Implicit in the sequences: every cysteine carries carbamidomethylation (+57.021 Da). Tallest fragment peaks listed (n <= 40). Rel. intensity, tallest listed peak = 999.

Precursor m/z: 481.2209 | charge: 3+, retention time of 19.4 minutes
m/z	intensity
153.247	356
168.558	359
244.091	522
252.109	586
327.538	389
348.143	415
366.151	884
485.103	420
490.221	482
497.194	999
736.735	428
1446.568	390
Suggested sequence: HNNMLNEVDNNK
Assignment confidence: 90%
Competing matches: none in contention
Chemical formula: C57H92N20O22S; Calculated mass: 1440.6416 Da; Error: -0.5 ppm; Intensity explained: 62%; Stretches of unproven order: H1-N2, L5-V8, D9-K12
Marked peaks: internal-NE at 244.091, b2 at 252.109, b3-H2O at 348.143, b3 at 366.151, y4 at 490.221, b4 at 497.194

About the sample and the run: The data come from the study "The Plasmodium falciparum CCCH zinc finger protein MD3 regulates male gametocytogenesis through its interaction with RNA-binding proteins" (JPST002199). Conditions of this sample: organism: Plasmodium falciparum. The protein sample was treated with trypsin for digestion. MS/MS fragmentation: HCD.